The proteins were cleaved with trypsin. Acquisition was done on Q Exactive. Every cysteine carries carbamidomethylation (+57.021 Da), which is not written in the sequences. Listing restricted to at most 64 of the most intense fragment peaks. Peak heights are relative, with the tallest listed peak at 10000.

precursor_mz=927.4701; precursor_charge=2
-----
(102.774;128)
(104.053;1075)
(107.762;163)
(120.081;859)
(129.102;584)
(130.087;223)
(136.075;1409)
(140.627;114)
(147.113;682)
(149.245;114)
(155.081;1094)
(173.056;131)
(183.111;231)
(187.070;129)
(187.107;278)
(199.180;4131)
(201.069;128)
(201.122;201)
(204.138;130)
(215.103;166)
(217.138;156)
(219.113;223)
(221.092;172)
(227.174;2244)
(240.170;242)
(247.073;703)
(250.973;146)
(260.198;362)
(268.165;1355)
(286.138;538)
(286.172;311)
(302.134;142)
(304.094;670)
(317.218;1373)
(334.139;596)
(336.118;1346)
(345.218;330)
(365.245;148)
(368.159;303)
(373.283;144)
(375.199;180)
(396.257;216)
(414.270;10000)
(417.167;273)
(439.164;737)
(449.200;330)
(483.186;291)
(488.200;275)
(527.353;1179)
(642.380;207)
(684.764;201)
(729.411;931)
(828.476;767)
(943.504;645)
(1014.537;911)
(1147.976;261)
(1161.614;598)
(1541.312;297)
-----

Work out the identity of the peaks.
104.05 is M immonium | 120.08 is F immonium | 129.10 is y1-H2O | 130.09 is y1-NH3 | 136.08 is Y immonium | 147.11 is y1 | 155.08 is internal PG | 173.06 is internal DG | 187.07 is internal AD | 187.11 is internal VS | 199.18 is a2 | 215.10 is internal DV | 219.11 is internal FA | 221.09 is internal GY | 227.17 is b2 | 247.07 is internal MD | 260.20 is y2 | 268.17 is internal IPG | 286.14 is internal ADV | 302.13 is internal DVS | 304.09 is internal MDG | 317.22 is y3 | 334.14 is internal FAD | 336.12 is internal DGY | 368.16 is internal GYF | 396.26 is y4-H2O | 414.27 is y4 | 483.19 is internal DGYF | 527.35 is y5 | 642.38 is y6 | 729.41 is y7 | 828.48 is y8 | 943.50 is y9 | 1014.54 is y10 | 1161.61 is y11

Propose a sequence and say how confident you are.
LLMDGYFADVSDIPGLK [99%]

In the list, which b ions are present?
b2.